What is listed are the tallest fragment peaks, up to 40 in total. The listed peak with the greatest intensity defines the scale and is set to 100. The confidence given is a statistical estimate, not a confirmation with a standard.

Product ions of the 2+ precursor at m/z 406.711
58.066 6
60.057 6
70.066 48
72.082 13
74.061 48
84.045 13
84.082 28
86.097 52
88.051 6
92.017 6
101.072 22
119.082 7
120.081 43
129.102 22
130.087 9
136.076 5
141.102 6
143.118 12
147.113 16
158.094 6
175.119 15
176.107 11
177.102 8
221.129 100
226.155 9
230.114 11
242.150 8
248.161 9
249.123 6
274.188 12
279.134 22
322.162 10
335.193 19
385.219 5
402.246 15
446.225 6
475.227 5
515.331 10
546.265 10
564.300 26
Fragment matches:
- y1 +K, 147.113
- y2 +T, 248.161
- y3 +S, 335.193
- y5 +TQ, 564.300
- b2 +TF, 249.123
- y1-H2O, 129.102
- y1-NH3, 130.087
- y4-NH3, 446.225
- a1, 74.061
- a2, 221.129
- int(TQ), 230.114
- imm. Q-NH3, 84.045
- imm. K-NH3, 84.082
- imm. Q, 101.072
- imm. F, 120.081
Proposed sequence: TFTQSTK
Reliability: 98%
Other candidates: -
PTMs: none; Theoretical neutral mass: 811.4076 Da; Intensity explained: 55%; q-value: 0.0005; Measured neutral mass: 811.407 Da; Stretches of unproven order: T1-F2, T3-Q4

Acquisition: Derived from Mycolicibacterium smegmatis MC2 155. Sample conditions: strain: MC2155; treatment: anti-FLAG co-immunoprecipitation. Digested with trypsin. The instrument was Q Exactive.